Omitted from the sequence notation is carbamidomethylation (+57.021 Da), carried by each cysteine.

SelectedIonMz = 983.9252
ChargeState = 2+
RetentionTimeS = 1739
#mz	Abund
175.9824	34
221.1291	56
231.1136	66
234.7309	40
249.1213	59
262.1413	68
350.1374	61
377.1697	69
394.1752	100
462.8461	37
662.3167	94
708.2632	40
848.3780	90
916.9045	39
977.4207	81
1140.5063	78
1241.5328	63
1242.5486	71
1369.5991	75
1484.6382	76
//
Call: FTYADGATYEGEWVDDK (confidence 0.99)
Calculated monoisotopic mass: 1965.8269 Da
Error: +4.6 ppm
Intensity explained: 80%
Cleavages seen: 10 of 16
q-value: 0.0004
Order not shown by the fragments: F1-T2, Y3-A4, G6-A7, G11-E12, W13-V14, D16-K17
Ion assignments: b3-18 394.18 | y5 662.32 | y7 848.38 | y8 977.42 | y9 1140.51 | y13 1484.64 | y12 1369.60 | y3 377.17 | y2 262.14 | b2-18 231.11 | y10 1241.53 | int. YAD 350.14 | b2 249.12 | a2 221.13

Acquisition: For digestion, trypsin was used. Fragmentation | HCD.